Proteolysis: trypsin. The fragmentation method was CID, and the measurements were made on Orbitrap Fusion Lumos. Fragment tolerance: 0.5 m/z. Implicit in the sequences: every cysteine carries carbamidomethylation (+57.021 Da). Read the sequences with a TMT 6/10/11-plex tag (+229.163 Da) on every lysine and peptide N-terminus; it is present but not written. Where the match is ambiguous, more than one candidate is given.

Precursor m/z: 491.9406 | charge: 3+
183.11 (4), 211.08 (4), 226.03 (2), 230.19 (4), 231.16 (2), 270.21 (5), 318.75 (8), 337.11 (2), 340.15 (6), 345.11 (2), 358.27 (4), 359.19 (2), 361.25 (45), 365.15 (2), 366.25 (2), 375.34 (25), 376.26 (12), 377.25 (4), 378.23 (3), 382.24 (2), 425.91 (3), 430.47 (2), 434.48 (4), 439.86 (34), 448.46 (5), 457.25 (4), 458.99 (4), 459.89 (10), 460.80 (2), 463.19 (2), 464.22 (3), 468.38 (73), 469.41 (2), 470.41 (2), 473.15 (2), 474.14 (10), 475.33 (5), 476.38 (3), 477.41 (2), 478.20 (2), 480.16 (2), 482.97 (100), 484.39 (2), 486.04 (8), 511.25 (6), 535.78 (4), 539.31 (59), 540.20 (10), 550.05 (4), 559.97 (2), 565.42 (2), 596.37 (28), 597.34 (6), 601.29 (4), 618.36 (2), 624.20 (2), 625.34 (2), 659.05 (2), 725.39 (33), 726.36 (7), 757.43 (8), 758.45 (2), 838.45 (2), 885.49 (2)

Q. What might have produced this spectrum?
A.
- DGHPLEGYK	99%

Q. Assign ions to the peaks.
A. 318.75 b4++; 345.11 b1+; 375.34 b5++; 376.26 y1+; 377.25 y1+ M+1; 439.86 b6++; 468.38 y6++ or b7++; 511.25 a3+; 539.31 y2+ or b3+; 565.42 y8++; 596.37 y3+; 597.34 y3+ M+1; 618.36 b4-H2O+; 725.39 y4+; 726.36 y4+ M+1; 838.45 y5+

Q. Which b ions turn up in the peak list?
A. b1, b4, b5 and b6.

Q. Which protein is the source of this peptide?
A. Collagen alpha-1(VI) chain (Col6a1, Q04857), residues 157 to 165.

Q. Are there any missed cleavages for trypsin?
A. Zero.

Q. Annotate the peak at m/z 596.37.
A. Assignment for m/z 596.37: y3+, i.e. the last 3 residues (GYK), charge 1+.